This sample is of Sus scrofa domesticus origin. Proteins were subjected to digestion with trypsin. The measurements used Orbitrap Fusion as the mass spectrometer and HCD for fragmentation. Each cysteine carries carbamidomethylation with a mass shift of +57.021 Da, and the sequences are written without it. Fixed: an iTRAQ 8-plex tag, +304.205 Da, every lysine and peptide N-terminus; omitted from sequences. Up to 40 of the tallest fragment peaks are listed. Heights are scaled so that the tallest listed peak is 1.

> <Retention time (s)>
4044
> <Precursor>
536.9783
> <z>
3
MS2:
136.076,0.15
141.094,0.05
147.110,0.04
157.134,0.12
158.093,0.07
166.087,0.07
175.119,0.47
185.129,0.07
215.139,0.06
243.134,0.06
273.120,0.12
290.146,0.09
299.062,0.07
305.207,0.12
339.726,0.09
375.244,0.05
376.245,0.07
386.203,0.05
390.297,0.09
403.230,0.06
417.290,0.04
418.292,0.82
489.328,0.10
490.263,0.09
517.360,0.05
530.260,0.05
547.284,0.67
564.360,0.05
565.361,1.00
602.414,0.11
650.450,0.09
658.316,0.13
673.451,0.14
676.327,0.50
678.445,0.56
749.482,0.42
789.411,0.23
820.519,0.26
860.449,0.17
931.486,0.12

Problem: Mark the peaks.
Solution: y_1 +R at 175.119, y_2 +D at 290.146, y_3 +L at 403.230, y_4 +S at 490.263, y_5 +G at 547.284, y_6 +E at 676.327, y_7 +L at 789.411, y_8 +A at 860.449, y_9 +A at 931.486, b_2 +LF at 565.361, b_3 +L at 678.445, b_4 +A at 749.482, b_5 +A at 820.519, y_1-NH3 at 158.093, y_2-NH3 at 273.120, y_3-NH3 at 386.203, y_5-NH3 at 530.260, y_6-H2O at 658.316, a_3 at 650.450, int LA-CO at 157.134, int LA at 185.129, int LE-CO at 215.139, int LE at 243.134

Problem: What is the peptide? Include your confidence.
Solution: LFLAALEGSLDR - confident, 99%

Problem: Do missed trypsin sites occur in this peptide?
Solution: No site was missed.

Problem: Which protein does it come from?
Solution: Tripartite motif-containing protein 72 (MG53, A0A1W6R2B4), residues 181 to 192; number of other genes with the same peptide: 6.

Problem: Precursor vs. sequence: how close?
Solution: The deviation from the calculated m/z of 536.9803 is -3.7 ppm.